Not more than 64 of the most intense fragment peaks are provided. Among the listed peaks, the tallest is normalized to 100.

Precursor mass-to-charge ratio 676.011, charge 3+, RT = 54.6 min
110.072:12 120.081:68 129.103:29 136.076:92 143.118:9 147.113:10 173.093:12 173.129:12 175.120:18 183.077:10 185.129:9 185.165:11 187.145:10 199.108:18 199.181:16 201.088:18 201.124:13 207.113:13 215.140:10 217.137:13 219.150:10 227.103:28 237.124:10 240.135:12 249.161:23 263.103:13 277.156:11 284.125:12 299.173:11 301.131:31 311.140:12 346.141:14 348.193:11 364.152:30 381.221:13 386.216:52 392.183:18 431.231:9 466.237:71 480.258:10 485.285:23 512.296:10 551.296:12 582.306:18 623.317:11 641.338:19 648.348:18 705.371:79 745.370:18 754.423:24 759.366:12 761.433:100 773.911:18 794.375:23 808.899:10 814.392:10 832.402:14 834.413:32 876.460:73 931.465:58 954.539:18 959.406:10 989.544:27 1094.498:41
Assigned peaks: 175.12 [y(1)] | 512.30 [y(4)] | 641.34 [y(5)] | 754.42 [y(6)] | 954.54 [y(8)] | 959.41 [b(9)] | 143.12 [a(2)] | 110.07 [H immonium] | 120.08 [F immonium]
Potential peptides:
  AVHNFADM[Oxidation]GLSILEISHR (probable)
Elemental formula: C88H140N26O27S | Share of listed intensity explained: 13% | Bonds covered: 6 of 17 | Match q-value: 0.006

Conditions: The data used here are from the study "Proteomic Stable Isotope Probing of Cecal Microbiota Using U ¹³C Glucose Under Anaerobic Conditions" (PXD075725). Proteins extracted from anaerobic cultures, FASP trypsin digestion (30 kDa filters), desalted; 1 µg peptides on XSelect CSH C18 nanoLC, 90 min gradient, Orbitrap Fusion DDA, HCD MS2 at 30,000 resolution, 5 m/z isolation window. The sample was digested using trypsin. Instrument and fragmentation method: Orbitrap Fusion Lumos, HCD.